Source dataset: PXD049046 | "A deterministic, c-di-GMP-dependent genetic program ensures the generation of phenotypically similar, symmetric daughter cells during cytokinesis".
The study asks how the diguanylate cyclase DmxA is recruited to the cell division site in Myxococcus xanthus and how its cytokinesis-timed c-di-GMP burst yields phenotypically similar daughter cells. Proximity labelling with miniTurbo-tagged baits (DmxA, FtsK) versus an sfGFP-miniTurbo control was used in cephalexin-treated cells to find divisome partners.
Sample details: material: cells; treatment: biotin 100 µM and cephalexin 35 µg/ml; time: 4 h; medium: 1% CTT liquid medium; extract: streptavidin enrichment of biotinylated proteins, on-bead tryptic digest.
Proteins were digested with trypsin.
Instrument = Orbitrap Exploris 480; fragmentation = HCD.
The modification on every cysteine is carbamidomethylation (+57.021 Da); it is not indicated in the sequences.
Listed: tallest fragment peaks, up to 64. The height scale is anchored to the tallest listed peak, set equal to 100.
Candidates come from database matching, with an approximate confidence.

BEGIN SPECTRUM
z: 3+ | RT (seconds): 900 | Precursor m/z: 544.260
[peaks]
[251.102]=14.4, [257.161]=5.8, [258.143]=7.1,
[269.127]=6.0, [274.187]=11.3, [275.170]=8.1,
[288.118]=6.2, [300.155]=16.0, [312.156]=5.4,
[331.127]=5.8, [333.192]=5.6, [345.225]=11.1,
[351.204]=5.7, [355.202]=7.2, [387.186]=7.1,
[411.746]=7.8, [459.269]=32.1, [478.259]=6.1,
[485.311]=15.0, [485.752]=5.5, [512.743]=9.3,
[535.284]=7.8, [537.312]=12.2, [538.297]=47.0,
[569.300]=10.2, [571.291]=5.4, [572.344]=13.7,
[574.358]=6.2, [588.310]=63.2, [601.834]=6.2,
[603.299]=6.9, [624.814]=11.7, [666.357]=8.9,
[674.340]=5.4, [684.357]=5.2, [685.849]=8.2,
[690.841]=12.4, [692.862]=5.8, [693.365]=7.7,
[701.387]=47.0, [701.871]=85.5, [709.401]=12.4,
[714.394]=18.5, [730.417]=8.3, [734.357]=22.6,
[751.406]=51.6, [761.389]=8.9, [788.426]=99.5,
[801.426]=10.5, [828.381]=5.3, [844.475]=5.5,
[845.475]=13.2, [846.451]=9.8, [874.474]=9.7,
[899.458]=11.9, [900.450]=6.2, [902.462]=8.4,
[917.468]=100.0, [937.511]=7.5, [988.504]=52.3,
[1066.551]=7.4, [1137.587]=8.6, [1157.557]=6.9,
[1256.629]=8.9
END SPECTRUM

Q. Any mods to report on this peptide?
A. No, none.

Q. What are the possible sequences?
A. YSDQAEDIHSPLQK 99%

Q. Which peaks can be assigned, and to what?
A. 275.170 [y2]; 485.311 [y4]; 572.344 [y5]; 709.401 [y6]; 355.202 [y6 2+]; 411.746 [y7 2+]; 937.511 [y8]; 1066.551 [y9]; 1137.587 [y10]; 569.300 [y10 2+]; 690.841 [y12 2+]; 734.357 [y13 2+]; 251.102 [b2]; 257.161 [y2-H2O]; 258.143 [y2-NH3]; 624.814 [y11-NH3 2+]
Likely interfering peptide: VAESLENAVR/2 at m/z 544.29, with 274.187 [y2]; 300.155 [b3]; 345.225 [y3]; 387.186 [b4]; 459.269 [y4]; 588.310 [y5]; 788.426 [y7]; 917.468 [y8]; 988.504 [y9]